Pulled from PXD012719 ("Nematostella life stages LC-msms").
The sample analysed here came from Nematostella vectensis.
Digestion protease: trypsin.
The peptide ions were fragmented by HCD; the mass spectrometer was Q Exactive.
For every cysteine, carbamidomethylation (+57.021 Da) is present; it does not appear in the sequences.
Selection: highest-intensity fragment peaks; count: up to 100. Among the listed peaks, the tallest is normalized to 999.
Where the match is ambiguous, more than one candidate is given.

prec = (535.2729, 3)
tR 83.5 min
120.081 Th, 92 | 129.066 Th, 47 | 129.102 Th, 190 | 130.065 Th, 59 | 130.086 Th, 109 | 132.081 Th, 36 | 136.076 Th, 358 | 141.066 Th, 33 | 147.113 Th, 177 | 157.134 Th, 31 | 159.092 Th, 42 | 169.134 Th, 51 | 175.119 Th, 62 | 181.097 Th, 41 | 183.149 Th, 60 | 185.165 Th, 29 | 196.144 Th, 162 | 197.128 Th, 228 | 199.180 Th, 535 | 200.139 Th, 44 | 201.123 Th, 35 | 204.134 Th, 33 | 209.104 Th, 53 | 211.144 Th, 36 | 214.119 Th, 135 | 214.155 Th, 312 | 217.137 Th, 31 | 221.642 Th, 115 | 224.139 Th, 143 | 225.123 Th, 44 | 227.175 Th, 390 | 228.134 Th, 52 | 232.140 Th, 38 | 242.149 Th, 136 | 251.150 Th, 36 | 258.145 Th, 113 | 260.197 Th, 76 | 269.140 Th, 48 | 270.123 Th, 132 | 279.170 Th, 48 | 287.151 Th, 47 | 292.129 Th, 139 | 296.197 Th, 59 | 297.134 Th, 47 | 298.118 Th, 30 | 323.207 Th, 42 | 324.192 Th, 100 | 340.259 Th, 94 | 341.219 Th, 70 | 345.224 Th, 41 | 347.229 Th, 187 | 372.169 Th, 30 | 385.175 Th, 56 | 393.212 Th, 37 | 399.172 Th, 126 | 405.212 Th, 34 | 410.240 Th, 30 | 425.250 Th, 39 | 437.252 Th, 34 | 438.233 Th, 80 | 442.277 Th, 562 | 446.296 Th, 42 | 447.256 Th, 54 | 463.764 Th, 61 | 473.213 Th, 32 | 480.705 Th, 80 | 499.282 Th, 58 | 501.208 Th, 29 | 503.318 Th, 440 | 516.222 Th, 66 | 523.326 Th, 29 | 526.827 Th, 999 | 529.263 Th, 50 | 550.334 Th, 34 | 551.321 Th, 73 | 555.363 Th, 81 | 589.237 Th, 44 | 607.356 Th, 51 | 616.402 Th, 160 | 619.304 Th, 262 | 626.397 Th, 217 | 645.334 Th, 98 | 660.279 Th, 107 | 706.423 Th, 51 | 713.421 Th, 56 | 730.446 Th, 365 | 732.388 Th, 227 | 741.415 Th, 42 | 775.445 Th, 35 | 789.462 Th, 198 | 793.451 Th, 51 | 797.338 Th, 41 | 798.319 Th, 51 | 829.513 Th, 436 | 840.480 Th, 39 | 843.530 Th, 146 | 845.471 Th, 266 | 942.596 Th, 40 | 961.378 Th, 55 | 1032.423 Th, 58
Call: QWYEAHYAIPIGR - firm
Modifications: none
Chemical formula: C76H106N20O19
Bond coverage: 10 of 12
Order not shown by the fragments: Q1-W2, Y3-E4
Matched peaks:
136.076,imm(Y)
159.092,imm(W)
175.119,y1
221.642,y4 2+
232.140,y2
287.151,a2
297.134,b2-H2O
298.118,b2-NH3
345.224,y3
372.169,AHY internal
399.172,b6-H2O 2+
425.250,y4-NH3
442.277,y4
463.764,y8 2+
480.705,b7-H2O 2+
499.282,y9 2+
501.208,YEAH internal
516.222,b8-H2O 2+
529.263,p-H2O 3+
555.363,y5
589.237,b4-H2O
626.397,y6
645.334,y11 2+
660.279,b5-H2O
789.462,y7
797.338,b6-H2O
798.319,b6-NH3
961.378,b7-NH3
1032.423,b8-NH3
Looks chimeric with: QLVNIGVSLK (2+), giving y1 147.113, b2 242.149, y2 260.197, b3 341.219, y3 347.229, y4 446.296, y5 503.318, y6 616.402, y7 730.446, y8 829.513, y9 942.596